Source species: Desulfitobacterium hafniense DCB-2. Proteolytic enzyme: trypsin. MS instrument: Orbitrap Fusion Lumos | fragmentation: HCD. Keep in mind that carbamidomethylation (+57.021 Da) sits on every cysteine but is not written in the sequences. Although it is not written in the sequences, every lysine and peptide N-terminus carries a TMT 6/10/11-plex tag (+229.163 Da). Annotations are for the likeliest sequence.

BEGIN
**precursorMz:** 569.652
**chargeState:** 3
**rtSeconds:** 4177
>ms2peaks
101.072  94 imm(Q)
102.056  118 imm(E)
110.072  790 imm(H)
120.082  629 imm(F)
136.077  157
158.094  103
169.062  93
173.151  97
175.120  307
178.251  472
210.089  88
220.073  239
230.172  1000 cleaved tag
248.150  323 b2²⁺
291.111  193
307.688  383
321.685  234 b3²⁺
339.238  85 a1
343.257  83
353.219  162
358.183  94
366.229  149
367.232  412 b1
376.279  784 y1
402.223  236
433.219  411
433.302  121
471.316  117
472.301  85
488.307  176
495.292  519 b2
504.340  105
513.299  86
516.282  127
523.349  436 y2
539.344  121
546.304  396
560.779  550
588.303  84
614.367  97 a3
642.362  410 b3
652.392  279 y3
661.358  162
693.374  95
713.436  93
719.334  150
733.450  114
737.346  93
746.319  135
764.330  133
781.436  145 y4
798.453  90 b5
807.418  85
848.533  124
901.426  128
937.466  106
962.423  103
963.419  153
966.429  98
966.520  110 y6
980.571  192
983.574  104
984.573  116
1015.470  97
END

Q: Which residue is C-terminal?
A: K, lysine.

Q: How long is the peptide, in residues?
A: It has 10 residues.

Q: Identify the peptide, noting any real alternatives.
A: HQFVGQEEFK (almost certain)